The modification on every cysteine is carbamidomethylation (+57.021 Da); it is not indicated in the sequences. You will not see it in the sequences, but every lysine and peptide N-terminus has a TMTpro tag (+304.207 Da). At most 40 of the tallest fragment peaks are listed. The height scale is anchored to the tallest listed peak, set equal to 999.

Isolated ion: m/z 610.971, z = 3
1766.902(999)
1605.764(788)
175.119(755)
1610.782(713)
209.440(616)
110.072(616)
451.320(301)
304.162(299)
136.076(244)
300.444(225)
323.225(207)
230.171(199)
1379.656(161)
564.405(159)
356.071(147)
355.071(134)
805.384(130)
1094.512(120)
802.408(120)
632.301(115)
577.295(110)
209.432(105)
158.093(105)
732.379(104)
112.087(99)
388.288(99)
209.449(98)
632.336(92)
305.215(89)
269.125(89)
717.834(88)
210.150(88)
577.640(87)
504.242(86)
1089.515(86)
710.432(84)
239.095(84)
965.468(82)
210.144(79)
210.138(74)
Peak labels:
175.119,y1
304.162,y2
136.076,imm Y
1379.656,y11
1094.512,y9
802.408,y7
632.301,y5
158.093,y1-17
112.087,imm R-17
305.215,whole tag
504.242,y4
965.468,y8
Interpretation: M(+15.99)REEYGIQAEER (99%)
Mods: oxidation on M1
Elemental formula: C70[13C]7H124N20[15N]2O27S
Explained intensity: 26%
Protein: Synemin (SYNM, O15061)
Organism: Homo sapiens
Measured neutral mass: 1829.891 Da

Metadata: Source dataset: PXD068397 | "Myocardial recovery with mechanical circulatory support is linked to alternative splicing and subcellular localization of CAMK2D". The sample derives from Homo sapiens. Enzyme used for proteolysis: trypsin. Acquired on Q Exactive HF-X. Where isotope peaks gave a fragment's charge, it was converted to its singly charged m/z.